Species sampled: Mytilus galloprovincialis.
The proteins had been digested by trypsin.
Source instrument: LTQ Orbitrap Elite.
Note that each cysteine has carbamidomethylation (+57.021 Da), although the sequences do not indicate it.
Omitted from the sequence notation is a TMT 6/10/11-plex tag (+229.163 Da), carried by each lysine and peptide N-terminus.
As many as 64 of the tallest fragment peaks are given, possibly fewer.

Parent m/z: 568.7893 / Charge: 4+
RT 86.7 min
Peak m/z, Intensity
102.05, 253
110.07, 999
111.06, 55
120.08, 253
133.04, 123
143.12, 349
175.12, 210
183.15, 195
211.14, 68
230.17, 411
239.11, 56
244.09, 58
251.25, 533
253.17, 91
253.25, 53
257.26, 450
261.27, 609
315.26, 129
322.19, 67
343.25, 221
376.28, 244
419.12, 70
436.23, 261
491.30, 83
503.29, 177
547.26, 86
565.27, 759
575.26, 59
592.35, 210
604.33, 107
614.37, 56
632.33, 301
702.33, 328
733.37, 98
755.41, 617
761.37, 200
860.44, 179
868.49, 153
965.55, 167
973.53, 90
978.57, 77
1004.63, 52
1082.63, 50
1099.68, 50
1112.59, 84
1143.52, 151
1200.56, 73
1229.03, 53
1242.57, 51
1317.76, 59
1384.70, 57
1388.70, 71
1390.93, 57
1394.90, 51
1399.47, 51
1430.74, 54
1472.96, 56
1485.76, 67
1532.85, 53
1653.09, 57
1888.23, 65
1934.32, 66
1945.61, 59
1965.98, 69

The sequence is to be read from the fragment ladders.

The precursor ion at m/z 568.7893 carries charge 4+, so its neutral mass is 2271.128 Da.

Reading the y ions from the C-terminus, with water plus a proton (19.018) as the start:
y1 175.12: +156.10 = R
y2 322.19: +147.07 = F
y3 436.23: +114.04 = N
y4 565.27: +129.04 = E
y5 702.33: +137.06 = H
y 1143.52: +441.19 = a stretch that the mass alone does not identify
Taking the last y ion from MH+ leaves 1128.62 = a stretch that the mass alone does not identify

From the N-terminus, the b series, with one proton (1.007) as its origin:
b1 343.25: +342.24 = L/I with the terminal +229.16
b2 503.29: +160.04 = C(+57.02)
b3 632.33: +129.04 = E
b4 761.37: +129.04 = E
b5 860.44: +99.07 = V
b6 973.53: +113.09 = L/I

The complement of y 1143.52 lies 156.09 from b 973.53: R

The steps fix LCEEVLR(441.19 Da)HENFR, where a mass stands for residues that they leave open. L = Leu or Ile.

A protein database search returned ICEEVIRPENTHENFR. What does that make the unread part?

441.19 Da is PENT, whose residues add up to 441.186.
Total: 2271.127 Da calculated, 2271.128 Da from the precursor.

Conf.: almost certain
Fragment annotation:
y1 175.12
y2 322.19
y3 436.23
y4 565.27
y5 702.33
y9 1143.52
b1 343.25
b2 503.29
b3 632.33
b4 761.37
b5 860.44
b6 973.53
y4-18 547.26
b7-17 1112.59
a1 315.26
a3 604.33
int TH 239.11
int EN 244.09
int CEE 419.12
imm E 102.05
imm H 110.07
imm F 120.08
imm C(cam) 133.04
tag ion 230.17